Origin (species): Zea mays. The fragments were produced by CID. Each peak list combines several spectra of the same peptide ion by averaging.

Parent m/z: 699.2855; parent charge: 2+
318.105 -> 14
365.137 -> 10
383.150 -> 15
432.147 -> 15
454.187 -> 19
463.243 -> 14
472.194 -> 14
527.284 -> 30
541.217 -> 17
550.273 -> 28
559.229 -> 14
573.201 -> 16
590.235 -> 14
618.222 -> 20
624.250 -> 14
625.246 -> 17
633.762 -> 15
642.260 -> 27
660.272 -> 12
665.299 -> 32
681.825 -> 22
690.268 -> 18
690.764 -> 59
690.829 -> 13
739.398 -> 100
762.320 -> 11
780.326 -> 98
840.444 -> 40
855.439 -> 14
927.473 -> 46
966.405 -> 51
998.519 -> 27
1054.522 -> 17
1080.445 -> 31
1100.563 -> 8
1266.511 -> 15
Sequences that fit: {"MGENWDDSTQSK": "99%"}
Modified residues: none
Molecular formula: C56H84N16O24S
Calculated monoisotopic mass: 1396.5565 Da
Order taken from the database: G2-E3, T9-K12
Marked peaks:
318.105 -> 14 = b3
365.137 -> 10 = unknown
383.150 -> 15 = unknown
432.147 -> 15 = b4
454.187 -> 19 = unknown
463.243 -> 14 = y4
472.194 -> 14 = unknown
527.284 -> 30 = unknown
541.217 -> 17 = unknown
550.273 -> 28 = y5
559.229 -> 14 = unknown
573.201 -> 16 = unknown
590.235 -> 14 = a5
618.222 -> 20 = b5
624.250 -> 14 = unknown
625.246 -> 17 = y11-NH3++
633.762 -> 15 = y11++
642.260 -> 27 = unknown
660.272 -> 12 = unknown
665.299 -> 32 = y6
681.825 -> 22 = unknown
690.268 -> 18 = precursor-H2O++
690.764 -> 59 = precursor-NH3++
690.829 -> 13 = unknown
739.398 -> 100 = unknown
762.320 -> 11 = y7-H2O
780.326 -> 98 = y7
840.444 -> 40 = unknown
855.439 -> 14 = unknown
927.473 -> 46 = unknown
966.405 -> 51 = y8
998.519 -> 27 = unknown
1054.522 -> 17 = unknown
1080.445 -> 31 = y9
1100.563 -> 8 = unknown
1266.511 -> 15 = y11